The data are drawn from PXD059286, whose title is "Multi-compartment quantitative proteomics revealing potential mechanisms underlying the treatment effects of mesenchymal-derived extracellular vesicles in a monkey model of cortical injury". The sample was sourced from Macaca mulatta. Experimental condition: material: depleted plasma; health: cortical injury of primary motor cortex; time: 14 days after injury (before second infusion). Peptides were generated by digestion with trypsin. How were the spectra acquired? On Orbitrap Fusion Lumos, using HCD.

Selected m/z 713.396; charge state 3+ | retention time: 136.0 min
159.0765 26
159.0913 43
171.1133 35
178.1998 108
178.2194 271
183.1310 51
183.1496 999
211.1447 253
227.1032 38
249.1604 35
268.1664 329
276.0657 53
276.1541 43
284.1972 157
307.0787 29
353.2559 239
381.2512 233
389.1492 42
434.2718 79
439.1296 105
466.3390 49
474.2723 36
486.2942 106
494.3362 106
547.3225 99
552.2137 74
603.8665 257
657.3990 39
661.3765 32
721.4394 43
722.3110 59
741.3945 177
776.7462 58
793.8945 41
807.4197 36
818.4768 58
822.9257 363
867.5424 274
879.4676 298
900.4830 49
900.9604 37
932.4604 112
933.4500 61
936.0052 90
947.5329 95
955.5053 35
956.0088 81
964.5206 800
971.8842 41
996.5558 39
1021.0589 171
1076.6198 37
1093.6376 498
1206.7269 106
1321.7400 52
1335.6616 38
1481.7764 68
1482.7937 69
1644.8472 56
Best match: PIGLLYC[Carbamidomethyl]DLPEPRKPLEK
Assignment confidence: 0.99
Close rivals: none
Chemical formula: C98H160N24O27S; Calculated monoisotopic mass: 2137.1605 Da; Bonds covered: 12 of 17; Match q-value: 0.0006; Neutral mass: 2137.166 Da; Peptide ends: one end was not made by the enzyme; Order not fixed by the main ion series: P10-E11, P12-K14, P15-L16, E17-K18
Annotated peaks:
171.1133  int(IG)
183.1496  a2
211.1447  b2
227.1032  int(PE)
268.1664  b3
276.0657  int(C[Carbamidomethyl]D)
276.1541  y2
284.1972  int(IGL)
353.2559  a4
381.2512  b4
389.1492  int(C[Carbamidomethyl]DL)
434.2718  y7++
439.1296  int(YC[Carbamidomethyl]D)
466.3390  a5
486.2942  y4
494.3362  b5
547.3225  y9++
552.2137  int(LYC[Carbamidomethyl]D)
603.8665  y10++
657.3990  b6
661.3765  y11++
721.4394  int(PRKPLE)
741.3945  y12++
822.9257  y13++
867.5424  y7
879.4676  y14++
932.4604  b8
936.0052  y15++
955.5053  y16-H2O++
956.0088  y16-NH3++
964.5206  y16++
1021.0589  y17++
1076.6198  y9-NH3
1093.6376  y9
1206.7269  y10
1321.7400  y11
1481.7764  y12
1644.8472  y13